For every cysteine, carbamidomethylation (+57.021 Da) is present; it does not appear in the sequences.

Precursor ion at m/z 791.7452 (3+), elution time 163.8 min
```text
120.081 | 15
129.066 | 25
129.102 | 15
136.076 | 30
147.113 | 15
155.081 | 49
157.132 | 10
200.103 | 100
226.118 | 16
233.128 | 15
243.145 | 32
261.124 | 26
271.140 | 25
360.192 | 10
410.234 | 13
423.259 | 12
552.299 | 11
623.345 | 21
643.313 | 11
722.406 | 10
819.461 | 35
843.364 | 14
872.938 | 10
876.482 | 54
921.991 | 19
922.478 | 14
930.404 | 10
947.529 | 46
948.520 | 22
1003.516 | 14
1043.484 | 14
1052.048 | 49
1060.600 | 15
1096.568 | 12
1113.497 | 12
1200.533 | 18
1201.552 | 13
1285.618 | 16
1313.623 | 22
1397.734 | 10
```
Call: AGAAPYVQAFDSLLAGPVAEYLK, carrying a sodium ion in place of a proton (+21.982 Da) at an undetermined site, 0.90
From protein: Adenylyl cyclase-associated protein 1 (CAP1, Q01518); Protein positions: 38-60; Species: Homo sapiens; Precursor neutral mass: 2372.214 Da
Ions assigned:
120.081 → Imm-F
129.066 → b2
129.102 → y1-H2O
136.076 → Imm-Y
147.113 → y1
155.081 → internal GP
200.103 → b3
226.118 → internal AGP
233.128 → internal PY-CO
243.145 → a4
261.124 → internal PY
271.140 → b4
360.192 → internal PYV
410.234 → y7++
423.259 → y3
552.299 → y4
623.345 → y5
722.406 → y6
819.461 → y7
876.482 → y8
921.991 → y17++
947.529 → y9
1003.516 → y18++
1052.048 → y19++
1060.600 → y10
1113.497 → b11
1200.533 → b12
1285.618 → a13
1313.623 → b13
1397.734 → y13

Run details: The sample under study is from Homo sapiens. Recorded for this sample: material: L-PRF conditioned medium; extract: conditioned medium, 3 kDa ultrafiltration. Enzyme used for proteolysis: trypsin. Fragmentation was carried out by HCD, with LTQ Orbitrap Elite as the instrument.